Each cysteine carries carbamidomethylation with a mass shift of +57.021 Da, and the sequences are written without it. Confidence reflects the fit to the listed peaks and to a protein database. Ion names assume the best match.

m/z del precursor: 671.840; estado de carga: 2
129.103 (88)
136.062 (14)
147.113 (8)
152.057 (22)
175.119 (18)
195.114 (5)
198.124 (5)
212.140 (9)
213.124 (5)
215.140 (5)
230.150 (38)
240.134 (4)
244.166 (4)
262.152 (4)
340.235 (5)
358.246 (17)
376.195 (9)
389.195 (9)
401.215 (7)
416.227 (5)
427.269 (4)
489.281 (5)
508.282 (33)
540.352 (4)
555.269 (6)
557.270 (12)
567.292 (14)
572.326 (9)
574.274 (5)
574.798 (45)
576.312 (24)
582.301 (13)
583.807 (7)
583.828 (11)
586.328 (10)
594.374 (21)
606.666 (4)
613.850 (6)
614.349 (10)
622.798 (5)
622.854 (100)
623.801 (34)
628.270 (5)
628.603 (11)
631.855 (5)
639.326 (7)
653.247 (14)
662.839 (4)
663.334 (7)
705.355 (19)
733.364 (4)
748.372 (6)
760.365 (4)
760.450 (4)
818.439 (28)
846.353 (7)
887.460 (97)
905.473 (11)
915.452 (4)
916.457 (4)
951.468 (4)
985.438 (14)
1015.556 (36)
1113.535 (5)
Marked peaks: 175.119 (y1 +R) | 262.152 (y2 +S) | 376.195 (y3 +N) | 489.281 (y4 +I) | 576.312 (y5 +S) | 705.355 (y6 +E) | 818.439 (y7 +L) | 985.438 (y8 +S(+79.97)) | 1113.535 (y9 +K) | 557.270 (y9^2+) | 230.150 (b2 +TK) | 358.246 (b3 +K) | 887.460 (y8-H3PO4) | 1015.556 (y9-H3PO4) | 508.282 (y9-H3PO4^2+) | 572.326 (y10-H3PO4^2+) | 212.140 (b2-H2O) | 213.124 (b2-NH3) | 340.235 (b3-H2O) | 427.269 (b4-H3PO4) | 540.352 (b5-H3PO4) | 622.854 (parent-H3PO4^2+) | 662.839 (parent-H2O^2+) | 663.334 (parent-NH3^2+)
Interpretation: TKKS(+79.97)LESINSR [confident, 99%]
Mods: phosphorylation on S4 | Chemical formula: C52H96N17O22P | Calculated monoisotopic mass: 1341.6653 Da | Matched intensity: 53% | Bonds covered: 9 of 10 | Observed mass: 1341.665 Da | Residues the ladder does not order: T1-K2

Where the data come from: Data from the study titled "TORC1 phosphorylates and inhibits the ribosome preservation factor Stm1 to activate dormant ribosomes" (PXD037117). Organisms in this study: Saccharomyces cerevisiae and Homo sapiens. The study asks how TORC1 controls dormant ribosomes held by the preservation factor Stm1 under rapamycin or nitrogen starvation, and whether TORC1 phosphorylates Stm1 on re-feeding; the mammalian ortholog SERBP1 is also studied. The sample: extract: phosphopeptides (Fe(III)-IMAC enrichment). Note that the instrument was Orbitrap Fusion Lumos.